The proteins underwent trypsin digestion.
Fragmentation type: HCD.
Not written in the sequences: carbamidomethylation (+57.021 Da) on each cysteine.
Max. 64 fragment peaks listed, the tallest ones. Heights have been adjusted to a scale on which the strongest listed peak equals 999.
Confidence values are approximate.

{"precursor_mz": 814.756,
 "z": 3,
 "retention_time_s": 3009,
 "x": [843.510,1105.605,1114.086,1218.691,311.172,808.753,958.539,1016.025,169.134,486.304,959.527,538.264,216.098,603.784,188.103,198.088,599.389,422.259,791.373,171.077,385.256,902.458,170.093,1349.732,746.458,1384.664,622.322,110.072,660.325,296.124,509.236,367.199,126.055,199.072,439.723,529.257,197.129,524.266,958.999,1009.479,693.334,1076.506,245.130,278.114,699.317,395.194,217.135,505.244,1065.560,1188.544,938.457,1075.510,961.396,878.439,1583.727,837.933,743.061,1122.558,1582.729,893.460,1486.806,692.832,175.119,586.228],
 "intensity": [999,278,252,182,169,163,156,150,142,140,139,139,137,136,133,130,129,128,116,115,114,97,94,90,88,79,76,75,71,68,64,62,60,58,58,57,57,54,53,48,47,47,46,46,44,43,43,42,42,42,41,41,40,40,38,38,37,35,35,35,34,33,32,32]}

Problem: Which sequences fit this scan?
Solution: QSPVNIETSHMIFDPFLTPLR
Certainty: almost certain, 99%
Could also be: n/a

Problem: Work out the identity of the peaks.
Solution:
imm. H 110.072
int. PV-CO 169.134
y1 175.119
a2 188.103
int. PV 197.129
b2-H2O 198.088
b2-NH3 199.072
b2 216.098
int. PF-CO 217.135
int. PF 245.130
b3-NH3 296.124
int. PVN 311.172
y3 385.256
b4-NH3 395.194
y7^2 422.259
y4 486.304
b5-NH3 509.236
int. HMIF 529.257
b10-H2O^2 538.264
y5 599.389
b11-H2O^2 603.784
b6-NH3 622.322
b12-H2O^2 660.325
y19^3 743.061
y6 746.458
b14-H2O^2 791.373
parent-H2O^3 808.753
y14^2 837.933
y7 843.510
y15-H2O^2 893.460
y15^2 902.458
b9-H2O 938.457
y8 958.539
y16^2 958.999
y17^2 1016.025
y18^2 1065.560
b10-H2O 1075.510
b10-NH3 1076.506
y9 1105.605
y19^2 1114.086
y10 1218.691
y11 1349.732
b14-NH3 1582.729
b14-NH3 13C 1583.727